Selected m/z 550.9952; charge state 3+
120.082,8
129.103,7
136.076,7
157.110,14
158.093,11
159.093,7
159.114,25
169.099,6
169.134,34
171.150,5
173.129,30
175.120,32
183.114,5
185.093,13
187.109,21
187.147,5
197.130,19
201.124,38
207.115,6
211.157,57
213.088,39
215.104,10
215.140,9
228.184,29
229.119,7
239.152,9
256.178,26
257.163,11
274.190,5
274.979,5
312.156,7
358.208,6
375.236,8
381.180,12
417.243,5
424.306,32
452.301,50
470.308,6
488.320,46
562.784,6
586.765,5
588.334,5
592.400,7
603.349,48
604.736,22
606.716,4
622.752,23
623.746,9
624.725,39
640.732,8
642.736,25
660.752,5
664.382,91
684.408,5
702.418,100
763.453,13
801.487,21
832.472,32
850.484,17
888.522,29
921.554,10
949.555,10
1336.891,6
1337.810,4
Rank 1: RVPVPDVSVVDLTVR (high)
Mods: none; Molecular formula: C73H127N21O22; Calculated monoisotopic mass: 1649.9465 Da; Bonds covered: 11 of 14; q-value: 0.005; Measured neutral mass: 1649.964 Da; Cleavage: one end was not made by the enzyme; Order not fixed by the main ion series: R1-V2, P3-V4, P5-D6
Peak identities:
175.120  y_1
274.190  y_2
375.236  y_3
488.320  y_4
603.349  y_5
702.418  y_6
801.487  y_7
888.522  y_8
256.178  b_2
452.301  b_4
664.382  b_6
763.453  b_7
850.484  b_8
949.555  b_9
157.110  y_1-H2O
158.093  y_1-NH3
257.163  y_2-NH3
358.208  y_3-NH3
470.308  y_4-H2O
684.408  y_6-H2O
239.152  b_2-NH3
832.472  b_8-H2O
228.184  a_2
424.306  a_4
921.554  a_9
159.114  internal-VS-CO
169.099  internal-VS-H2O
169.134  internal-VP-CO
173.129  internal-TV-CO
183.114  internal-TV-H2O
185.093  internal-PD-CO
187.109  internal-VS
187.147  internal-LT-CO
197.130  internal-VP
201.124  internal-TV
213.088  internal-PD
215.104  internal-DV
215.140  internal-LT
229.119  internal-DL
312.156  internal-VPD

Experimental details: Source species: Mytilus galloprovincialis. Sample conditions: material: digestive gland. The digesting enzyme was trypsin. These spectra were measured on LTQ Orbitrap Velos.